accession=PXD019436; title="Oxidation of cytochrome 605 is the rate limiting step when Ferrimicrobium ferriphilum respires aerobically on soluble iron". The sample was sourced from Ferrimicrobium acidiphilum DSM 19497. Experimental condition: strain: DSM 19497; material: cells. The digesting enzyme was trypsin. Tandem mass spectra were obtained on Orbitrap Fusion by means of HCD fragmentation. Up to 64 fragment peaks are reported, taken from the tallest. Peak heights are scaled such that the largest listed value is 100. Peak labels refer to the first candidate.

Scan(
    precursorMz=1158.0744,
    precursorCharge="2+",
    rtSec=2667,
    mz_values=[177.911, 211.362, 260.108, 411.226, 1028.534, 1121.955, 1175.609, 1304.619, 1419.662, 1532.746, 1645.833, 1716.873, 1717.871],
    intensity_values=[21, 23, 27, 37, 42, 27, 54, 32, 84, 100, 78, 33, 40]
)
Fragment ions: 1175.61 (y11), 1419.66 (y13 +DE), 1532.75 (y14 +L), 1645.83 (y15 +I), 1716.87 (y16 +A), 1028.53 (y19 2+ +PEL), 260.11 (b2 +MQ), 411.23 (PELA internal), 1717.87 (y16 iso1)
Best match: MQPELAILDETDSGLDIDALR, probability 90%
Modified residues: none | Elemental formula: C98H163N25O37S | Theoretical neutral mass: 2314.1362 Da | Explained intensity: 83% | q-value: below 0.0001 | Protein: Vegetative protein 296 (sufC1, A0A0D8FYZ6) | Residues: 163-183 | Taxon: Ferrimicrobium acidiphilum | Peptide ends: one end was not made by the enzyme